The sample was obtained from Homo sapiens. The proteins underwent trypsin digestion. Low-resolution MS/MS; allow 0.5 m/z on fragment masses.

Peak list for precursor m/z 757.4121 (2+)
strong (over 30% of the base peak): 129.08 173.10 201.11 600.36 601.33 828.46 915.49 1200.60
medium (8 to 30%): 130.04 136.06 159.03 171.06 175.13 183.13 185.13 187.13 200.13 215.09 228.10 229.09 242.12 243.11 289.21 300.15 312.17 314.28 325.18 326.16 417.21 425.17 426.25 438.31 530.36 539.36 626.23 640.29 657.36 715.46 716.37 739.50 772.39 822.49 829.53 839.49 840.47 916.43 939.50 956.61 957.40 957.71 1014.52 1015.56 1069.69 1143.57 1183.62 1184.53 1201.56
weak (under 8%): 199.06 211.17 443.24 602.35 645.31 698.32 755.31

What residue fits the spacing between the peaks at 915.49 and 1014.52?
The observed gap, 99.03, agrees with the residue mass of valine (V), 99.07.

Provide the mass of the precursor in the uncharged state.
The value is 1512.810 Da, the product of (m/z − 1.00728) and 2.

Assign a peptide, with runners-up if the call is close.
SLLGEVE[+14.0157]QNLQAAK
Certainty: 0.90
Other contenders: none

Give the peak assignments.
[(129.08, "y1-H2O"), (173.10, "a2"), (183.13, "b2-H2O"), (200.13, "y2-H2O"), (201.11, "b2"), (289.21, "y3"), (314.28, "b3"), (417.21, "y4"), (530.36, "y5"), (657.36, "y12++"), (755.31, "y7-NH3"), (772.39, "y7"), (915.49, "y8"), (916.43, "y8 isotope"), (1014.52, "y9"), (1015.56, "y9 isotope"), (1143.57, "y10"), (1183.62, "y11-NH3"), (1184.53, "y11-NH3 isotope"), (1200.60, "y11"), (1201.56, "y11 isotope")]

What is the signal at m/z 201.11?
m/z 201.11 is due to b2, that is, the first 2 residues (SL), charge 1+.